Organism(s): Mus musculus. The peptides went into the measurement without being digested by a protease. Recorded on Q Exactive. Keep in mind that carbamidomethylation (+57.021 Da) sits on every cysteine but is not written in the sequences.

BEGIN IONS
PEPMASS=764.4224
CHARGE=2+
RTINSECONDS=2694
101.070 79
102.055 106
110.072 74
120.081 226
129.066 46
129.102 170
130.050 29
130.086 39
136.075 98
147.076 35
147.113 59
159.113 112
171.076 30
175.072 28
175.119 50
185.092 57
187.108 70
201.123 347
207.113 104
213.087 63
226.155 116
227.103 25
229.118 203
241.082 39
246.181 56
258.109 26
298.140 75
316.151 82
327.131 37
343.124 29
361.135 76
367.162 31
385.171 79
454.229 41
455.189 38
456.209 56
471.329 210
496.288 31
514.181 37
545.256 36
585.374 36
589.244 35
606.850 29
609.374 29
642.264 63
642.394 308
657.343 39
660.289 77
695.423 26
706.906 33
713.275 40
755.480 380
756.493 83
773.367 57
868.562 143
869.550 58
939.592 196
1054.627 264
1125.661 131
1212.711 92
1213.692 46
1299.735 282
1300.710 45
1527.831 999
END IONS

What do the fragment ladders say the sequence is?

The precursor ion at m/z 764.4224 carries charge 2+, so its neutral mass is 1526.830 Da.

y ladder, read from the C-terminal end, beginning with water plus a proton (19.018):
y1 147.113: +128.095 = K
y2 246.181: +99.068 = V
y4 471.329: +225.148 = a gap that could be K + P
y5 585.374: +114.045 = N
y6 642.394: +57.020 = G
y7 755.480: +113.086 = L/I
y8 868.562: +113.082 = L/I
y9 939.592: +71.030 = A
y10 1054.627: +115.035 = D
y11 1125.661: +71.034 = A
y12 1212.711: +87.050 = S
y13 1299.735: +87.024 = S
Last y ion to whole peptide (MH+): 228.10 = a gap that could be D + L/I, or E + V, or M + P, or N + N

For the b series, read from the N-terminus and start from a proton (1.007):
b2 229.118: +228.111 = a gap that could be D + L/I, or E + V, or M + P
b3 316.151: +87.033 = S
b ion 589.244: +273.093 = a gap that could be S + W
b ion 660.289: +71.045 = A
b ion 773.367: +113.078 = L/I

The steps fix (228.111 Da)SSADALLGN(225.148 Da)VK, where a mass stands for residues that they leave open. Each L may be isoleucine.

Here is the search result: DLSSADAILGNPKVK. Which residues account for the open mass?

228.111 = DL (calculated 228.111)
225.148 = PK (calculated 225.148)
The whole peptide comes to 1526.830 Da, against 1526.830 measured.

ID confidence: 99%
Assignments:
129.102 y1-H2O
130.086 y1-NH3
147.076 int. SS-CO
147.113 y1
175.072 int. SS
201.123 a2
226.155 int. PK
229.118 b2
246.181 y2
258.109 int. ADA
298.140 b3-H2O
316.151 b3
361.135 int. SSAD
385.171 b4-H2O
456.209 b5-H2O
471.329 y4
585.374 y5
589.244 b6
606.850 y12^2
642.264 b7-H2O
642.394 y6
660.289 b7
706.906 y14^2
755.480 y7
773.367 b8
868.562 y8
939.592 y9
1054.627 y10
1125.661 y11
1212.711 y12
1299.735 y13
1527.831 p